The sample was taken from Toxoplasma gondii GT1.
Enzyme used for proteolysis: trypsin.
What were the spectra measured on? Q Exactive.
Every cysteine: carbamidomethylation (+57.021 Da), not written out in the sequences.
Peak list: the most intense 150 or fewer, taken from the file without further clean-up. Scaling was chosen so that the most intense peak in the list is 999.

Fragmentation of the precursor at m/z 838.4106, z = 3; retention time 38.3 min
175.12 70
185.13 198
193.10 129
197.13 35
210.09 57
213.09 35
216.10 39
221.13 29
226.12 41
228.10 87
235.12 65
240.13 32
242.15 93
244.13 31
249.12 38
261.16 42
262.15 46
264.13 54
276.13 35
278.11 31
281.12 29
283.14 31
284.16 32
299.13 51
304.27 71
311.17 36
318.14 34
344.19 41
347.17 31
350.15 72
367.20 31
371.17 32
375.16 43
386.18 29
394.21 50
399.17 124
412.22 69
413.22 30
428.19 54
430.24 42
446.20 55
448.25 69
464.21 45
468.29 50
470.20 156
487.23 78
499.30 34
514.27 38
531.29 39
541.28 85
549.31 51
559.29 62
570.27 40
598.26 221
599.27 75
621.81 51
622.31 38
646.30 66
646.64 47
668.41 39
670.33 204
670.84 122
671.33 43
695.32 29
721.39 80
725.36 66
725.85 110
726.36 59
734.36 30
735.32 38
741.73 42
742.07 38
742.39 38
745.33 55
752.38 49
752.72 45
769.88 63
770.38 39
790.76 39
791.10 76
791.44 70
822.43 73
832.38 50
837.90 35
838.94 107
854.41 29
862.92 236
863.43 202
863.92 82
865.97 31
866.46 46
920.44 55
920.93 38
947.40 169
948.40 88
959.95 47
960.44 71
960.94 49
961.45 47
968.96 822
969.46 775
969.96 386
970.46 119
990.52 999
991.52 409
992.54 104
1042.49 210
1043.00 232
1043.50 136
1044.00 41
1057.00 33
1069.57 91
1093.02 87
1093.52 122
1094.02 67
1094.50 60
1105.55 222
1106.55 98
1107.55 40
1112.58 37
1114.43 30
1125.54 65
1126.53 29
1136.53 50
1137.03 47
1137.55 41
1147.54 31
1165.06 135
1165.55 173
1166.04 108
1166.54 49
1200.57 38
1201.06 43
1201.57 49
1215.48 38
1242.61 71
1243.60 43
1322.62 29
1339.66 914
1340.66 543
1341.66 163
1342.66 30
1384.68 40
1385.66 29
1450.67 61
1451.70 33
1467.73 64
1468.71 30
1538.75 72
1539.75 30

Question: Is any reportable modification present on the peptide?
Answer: No, nothing to report.

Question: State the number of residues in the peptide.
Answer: 24 residues long.

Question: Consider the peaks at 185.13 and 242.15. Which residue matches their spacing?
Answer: The two peaks differ by 57.02; this matches glycine (G), residue mass 57.02.

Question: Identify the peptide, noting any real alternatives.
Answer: LAGSTFPDWAQPHDPATSSVSVSR, 99%

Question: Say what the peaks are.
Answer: 175.12 y1; 185.13 b2; 213.09 int(PD); 216.10 int(AGS); 221.13 int(TF-CO); 226.12 int(QP); 235.12 int(PH); 242.15 b3; 249.12 int(TF); 311.17 b4-H2O; 344.19 y3-NH3; 350.15 int(PHD); 386.18 int(WAQ); 399.17 int(PDW); 412.22 b5-H2O; 430.24 y4-H2O; 448.25 y4; 470.20 int(PDWA); 559.29 b6-H2O; 598.26 int(PDWAQ); 599.27 int(PDWAQ) iso1; 621.81 y12^2; 622.31 y12^2 iso1; 670.33 y13^2; 670.84 y13^2 iso1; 695.32 int(PDWAQP); 721.39 y7; 725.36 y14-H2O^2; 725.85 y14-NH3^2; 726.36 y14-NH3^2 iso1; 734.36 y14^2; 769.88 y15^2; 770.38 y15^2 iso1; 822.43 y8; 854.41 y16-NH3^2; 862.92 y16^2; 863.43 y16^2 iso1; 863.92 y16^2 iso2; 920.44 y17^2; 959.95 y18-H2O^2; 960.44 y18-NH3^2; 960.94 y18-NH3^2 iso1; 961.45 y18-NH3^2 iso2; 968.96 y18^2; 969.46 y18^2 iso1; 969.96 y18^2 iso2; 970.46 y18^2 iso3; 990.52 y10; 991.52 y10 iso1; 992.54 y10 iso2; 1042.49 y19^2; 1043.00 y19^2 iso1; 1043.50 y19^2 iso2; 1044.00 y19^2 iso3; 1093.02 y20^2; 1093.52 y20^2 iso1; 1094.02 y20^2 iso2; 1105.55 y11; 1106.55 y11 iso1; 1107.55 y11 iso2; 1126.53 b22^2; 1136.53 y21^2; 1137.03 y21^2 iso1; 1165.06 y22^2; 1165.55 y22^2 iso1; 1200.57 y23^2; 1242.61 y12; 1339.66 y13; 1340.66 y13 iso1; 1341.66 y13 iso2; 1342.66 y13 iso3; 1467.73 y14; 1538.75 y15; 1539.75 y15 iso1

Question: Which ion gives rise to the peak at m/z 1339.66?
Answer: It is y13 at m/z 1339.66: the last 13 residues (PHDPATSSVSVSR), charge 1+.

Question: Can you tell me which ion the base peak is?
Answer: The peak at m/z 990.52 is y10: the last 10 residues (PATSSVSVSR), charge 1+.